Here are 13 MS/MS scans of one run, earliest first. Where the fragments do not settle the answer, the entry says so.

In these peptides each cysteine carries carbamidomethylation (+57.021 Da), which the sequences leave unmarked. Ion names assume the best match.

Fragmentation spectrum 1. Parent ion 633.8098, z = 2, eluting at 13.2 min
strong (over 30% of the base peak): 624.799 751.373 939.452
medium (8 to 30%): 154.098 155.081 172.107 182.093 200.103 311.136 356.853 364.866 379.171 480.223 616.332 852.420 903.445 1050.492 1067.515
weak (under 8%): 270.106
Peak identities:
| m/z | ion |
|---|---|
| 751.373 | y7 |
| 624.799 | parent-H2O++ |
| 939.452 | y9 |
| 1067.515 | y10 |
| 311.136 | b3-NH3 |
| 852.420 | y8 |
| 182.093 | b2-H2O |
| 200.103 | b2 |
| 1050.492 | y10-NH3 |
| 172.107 | a2 |
Call: QAQSTPSAFSSR
Confidence in the match: strong, 90%
Also possible: none
Modified residues: none; Calculated monoisotopic mass: 1265.6000 Da

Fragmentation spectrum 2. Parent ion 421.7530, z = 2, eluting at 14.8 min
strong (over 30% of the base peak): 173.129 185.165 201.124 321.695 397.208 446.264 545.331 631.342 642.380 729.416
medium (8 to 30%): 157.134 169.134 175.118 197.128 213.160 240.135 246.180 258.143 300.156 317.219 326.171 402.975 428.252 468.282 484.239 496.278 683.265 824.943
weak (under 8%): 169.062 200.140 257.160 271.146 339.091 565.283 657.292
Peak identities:
| m/z | ion |
|---|---|
| 642.380 | y6 |
| 321.695 | y6++ |
| 173.129 | a2 |
| 397.208 | PVEA internal |
| 201.124 | b2 |
| 729.416 | y7 |
| 446.264 | y4 |
| 545.331 | y5 |
| 169.134 | PV-CO internal |
| 326.171 | PVE internal |
| 197.128 | PV internal |
| 317.219 | y3 |
| 496.278 | PVEAV internal |
| 428.252 | y4-H2O |
| 246.180 | y2 |
| 300.156 | VEA internal |
Call: ISPVEAVK
Confidence in the match: very strong, 99%
Also possible: none
Modified residues: none; Calculated monoisotopic mass: 841.4909 Da

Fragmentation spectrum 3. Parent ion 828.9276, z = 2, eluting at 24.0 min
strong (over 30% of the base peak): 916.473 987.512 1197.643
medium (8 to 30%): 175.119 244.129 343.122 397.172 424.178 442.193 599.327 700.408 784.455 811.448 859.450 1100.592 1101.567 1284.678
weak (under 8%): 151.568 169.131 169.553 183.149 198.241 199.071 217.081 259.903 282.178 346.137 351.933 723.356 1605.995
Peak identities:
| m/z | ion |
|---|---|
| 1197.643 | y12 |
| 916.473 | y9 |
| 987.512 | y10 |
| 1284.678 | y13 |
| 599.327 | y12++ |
| 859.450 | y8 |
| 1100.592 | y11 |
| 442.193 | b5-H2O |
| 244.129 | b3 |
| 217.081 | SE internal |
| 199.071 | SE-H2O internal |
Call: VGSESPLAGPDQLTSAK
Confidence in the match: strong, 90%
Also possible: none
Modified residues: none; Calculated monoisotopic mass: 1655.8366 Da

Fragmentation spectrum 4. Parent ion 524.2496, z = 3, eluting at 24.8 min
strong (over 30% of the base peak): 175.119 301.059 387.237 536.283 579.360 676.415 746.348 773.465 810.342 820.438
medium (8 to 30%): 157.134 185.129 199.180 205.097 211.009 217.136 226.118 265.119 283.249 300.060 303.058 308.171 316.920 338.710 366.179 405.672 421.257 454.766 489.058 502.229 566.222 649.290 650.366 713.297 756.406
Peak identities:
| m/z | ion |
|---|---|
| 536.283 | b5 |
| 810.342 | y6 |
| 746.348 | y6-CH4SO |
| 175.119 | y1 |
| 405.672 | y6++ |
| 713.297 | y5 |
| 566.222 | y4 |
| 366.179 | HLD internal |
| 649.290 | y5-CH4SO |
| 502.229 | y4-CH4SO |
| 308.171 | b3 |
| 421.257 | b4 |
Call: AVHLDPQPFDM[Oxidation]ER
Confidence in the match: very strong, 99%
Also possible: none
Modified residues: oxidation on M11; Calculated monoisotopic mass: 1569.7246 Da

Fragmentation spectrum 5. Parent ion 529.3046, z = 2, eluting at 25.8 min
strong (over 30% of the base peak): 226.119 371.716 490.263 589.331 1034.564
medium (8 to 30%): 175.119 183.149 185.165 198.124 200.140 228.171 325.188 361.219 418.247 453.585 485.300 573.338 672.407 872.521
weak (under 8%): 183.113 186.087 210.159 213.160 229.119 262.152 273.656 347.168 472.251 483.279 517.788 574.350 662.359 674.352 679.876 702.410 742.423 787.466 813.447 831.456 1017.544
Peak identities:
| m/z | ion |
|---|---|
| 872.521 | y8 |
| 175.119 | y1 |
| 672.407 | y6 |
| 573.338 | y5 |
| 186.087 | b2 |
| 347.168 | y3 |
Call: GQSLVLLGDR
Confidence in the match: strong, 90%
Also possible: none
Modified residues: none; Calculated monoisotopic mass: 1056.5928 Da

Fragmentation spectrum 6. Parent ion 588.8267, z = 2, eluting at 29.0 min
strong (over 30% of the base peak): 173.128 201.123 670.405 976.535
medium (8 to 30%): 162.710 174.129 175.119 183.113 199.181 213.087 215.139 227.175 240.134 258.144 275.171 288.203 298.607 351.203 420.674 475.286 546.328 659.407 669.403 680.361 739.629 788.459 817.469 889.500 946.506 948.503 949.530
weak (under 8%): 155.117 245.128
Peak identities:
| m/z | ion |
|---|---|
| 173.128 | a2 |
| 976.535 | y9 |
| 201.123 | b2 |
| 659.407 | y6 |
| 546.328 | y5 |
| 788.459 | y7 |
| 889.500 | y8 |
| 183.113 | b2-H2O |
| 475.286 | y4 |
| 275.171 | y2 |
| 174.129 | a2 M+1 |
| 258.144 | y2-NH3 |
Call: SLSTELASLQK
Confidence in the match: very strong, 99%
Also possible: none
Modified residues: none; Calculated monoisotopic mass: 1175.6398 Da

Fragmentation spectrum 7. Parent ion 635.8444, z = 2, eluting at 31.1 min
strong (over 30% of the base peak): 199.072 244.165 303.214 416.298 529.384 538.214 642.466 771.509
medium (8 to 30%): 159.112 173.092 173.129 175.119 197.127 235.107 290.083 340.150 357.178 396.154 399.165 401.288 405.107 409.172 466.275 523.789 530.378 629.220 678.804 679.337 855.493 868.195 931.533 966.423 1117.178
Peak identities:
| m/z | ion |
|---|---|
| 529.384 | y4 |
| 642.466 | y5 |
| 771.509 | y6 |
| 303.214 | y2 |
| 416.298 | y3 |
| 629.220 | b5 |
| 466.275 | y7++ |
| 340.150 | b3 |
| 523.789 | y8++ |
| 197.127 | a2 |
| 931.533 | y7 |
| 405.107 | DCE internal |
| 290.083 | CE internal |
Call: [Gln->pyro-Glu]-QLDCEILIRK
Confidence in the match: very strong, 99%
Also possible: none
Modified residues: cyclisation to pyroglutamate on the N-terminus; Calculated monoisotopic mass: 1269.6751 Da

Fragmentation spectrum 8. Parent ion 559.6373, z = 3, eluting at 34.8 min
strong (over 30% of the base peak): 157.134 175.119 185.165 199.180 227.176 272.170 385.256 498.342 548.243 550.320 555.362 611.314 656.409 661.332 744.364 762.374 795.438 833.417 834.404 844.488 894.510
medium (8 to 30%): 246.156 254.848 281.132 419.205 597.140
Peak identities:
| m/z | ion |
|---|---|
| 555.362 | y5 |
| 548.243 | b4 |
| 744.364 | b6-H2O |
| 844.488 | y8 |
| 385.256 | y3 |
| 175.119 | y1 |
| 661.332 | b5 |
| 656.409 | y6 |
| 762.374 | b6 |
| 833.417 | b7 |
| 227.176 | LL internal |
| 272.170 | y2 |
| 498.342 | y4 |
| 199.180 | LL-CO internal |
| 419.205 | b3 |
Call: RFDEITASTTGLLPR
Confidence in the match: very strong, 99%
Also possible: none
Modified residues: none; Calculated monoisotopic mass: 1675.8893 Da

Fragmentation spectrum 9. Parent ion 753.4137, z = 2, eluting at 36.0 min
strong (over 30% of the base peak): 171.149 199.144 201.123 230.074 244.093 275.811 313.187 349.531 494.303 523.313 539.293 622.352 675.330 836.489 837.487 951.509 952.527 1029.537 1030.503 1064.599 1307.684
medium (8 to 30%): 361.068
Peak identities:
| m/z | ion |
|---|---|
| 1064.599 | y9 |
| 951.509 | y8 |
| 1307.684 | y11 |
| 171.149 | a2 |
| 244.093 | NE internal |
| 622.352 | y5 |
| 494.303 | y4 |
| 201.123 | SI internal |
| 199.144 | b2 |
| 313.187 | b3 |
| 836.489 | y7 |
Call: VVNELDTIQFSIK
Confidence in the match: very strong, 99%
Also possible: none
Modified residues: none; Calculated monoisotopic mass: 1504.8137 Da

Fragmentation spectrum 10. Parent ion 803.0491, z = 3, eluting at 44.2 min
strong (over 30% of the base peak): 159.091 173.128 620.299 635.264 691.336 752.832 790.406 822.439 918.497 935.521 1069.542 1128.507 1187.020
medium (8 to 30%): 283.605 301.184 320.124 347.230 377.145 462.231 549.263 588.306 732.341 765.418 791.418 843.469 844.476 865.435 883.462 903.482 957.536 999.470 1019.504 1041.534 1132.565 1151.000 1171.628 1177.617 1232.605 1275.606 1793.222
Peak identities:
| m/z | ion |
|---|---|
| 691.336 | y7 |
| 790.406 | y8 |
| 620.299 | y6 |
| 1128.507 | b10 |
| 752.832 | b13++ |
| 549.263 | y5 |
| 999.470 | b9 |
| 903.482 | y9 |
| 1132.565 | y11 |
| 462.231 | y4 |
| 377.145 | FND internal |
Call: IRGVDDVDEEFNDLVAASEASR
Confidence in the match: strong, 90%
Also possible: none
Modified residues: none; Calculated monoisotopic mass: 2406.1299 Da

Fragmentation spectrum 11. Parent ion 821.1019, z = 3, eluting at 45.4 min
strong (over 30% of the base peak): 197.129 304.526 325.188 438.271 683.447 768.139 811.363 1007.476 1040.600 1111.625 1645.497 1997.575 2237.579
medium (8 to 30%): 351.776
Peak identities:
| m/z | ion |
|---|---|
| 683.447 | y6 |
| 1111.625 | y10 |
| 1007.476 | b9 |
| 811.363 | b7 |
| 1040.600 | y9 |
| 197.129 | PV internal |
| 325.188 | PNI internal |
| 438.271 | PNII internal |
Call: QALYGYDPVLTEADLEPNIIVK
Confidence in the match: weak, 60%
Also possible: none

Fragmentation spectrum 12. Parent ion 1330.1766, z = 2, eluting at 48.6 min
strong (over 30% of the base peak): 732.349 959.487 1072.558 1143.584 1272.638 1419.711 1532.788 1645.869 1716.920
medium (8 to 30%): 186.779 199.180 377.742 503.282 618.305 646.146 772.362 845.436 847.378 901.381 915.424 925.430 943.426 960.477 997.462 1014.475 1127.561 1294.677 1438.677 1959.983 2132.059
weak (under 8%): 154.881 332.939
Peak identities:
| m/z | ion |
|---|---|
| 1419.711 | y12 |
| 1532.788 | y13 |
| 1272.638 | y11 |
| 1143.584 | y10 |
| 959.487 | y8 |
| 732.349 | y6 |
| 1716.920 | y15 |
| 1645.869 | y14 |
| 1072.558 | y9 |
| 845.436 | y7 |
| 1014.475 | b10 |
| 943.426 | b9 |
| 2132.059 | y19 |
| 1127.561 | b11 |
| 503.282 | y4 |
| 1959.983 | y17 |
| 997.462 | b10-NH3 |
| 925.430 | b9-H2O |
| 199.180 | a2 |
| 618.305 | y5 |
Call: IIETAGDNEALLFEALNINDEVQK
Confidence in the match: very strong, 99%
Also possible: none
Modified residues: none; Calculated monoisotopic mass: 2658.3388 Da

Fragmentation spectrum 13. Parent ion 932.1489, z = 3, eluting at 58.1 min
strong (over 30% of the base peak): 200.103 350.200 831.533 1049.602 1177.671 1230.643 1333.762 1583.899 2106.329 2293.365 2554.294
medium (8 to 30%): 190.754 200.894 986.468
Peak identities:
| m/z | ion |
|---|---|
| 831.533 | y7 |
| 1049.602 | y9 |
| 1177.671 | y10 |
| 1333.762 | y12 |
| 200.103 | AQ internal |
| 986.468 | b9 |
Call: IDVDELSDVAQEFGVQAM[Oxidation]PTFLLLK
Confidence in the match: weak, 60%
Also possible: none

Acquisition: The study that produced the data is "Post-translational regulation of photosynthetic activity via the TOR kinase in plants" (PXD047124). The sample derives from Nicotiana benthamiana. The study asks how TOR kinase regulates the chloroplast ppGpp synthase RSH3. Proteomic runs in Nicotiana benthamiana leaves test proximity labelling of proteins by TurboID-LST8 against a TurboID-YFP control (with or without co-expressed RSH3-GFP, 30 min or 2 h biotin). They also map phosphosites on immunoprecipitated RSH3 N-terminal region-GFP after TOR inhibition with AZD-8055 or a mock control. Peptides were generated by digestion with trypsin. Acquired on Q Exactive with HCD.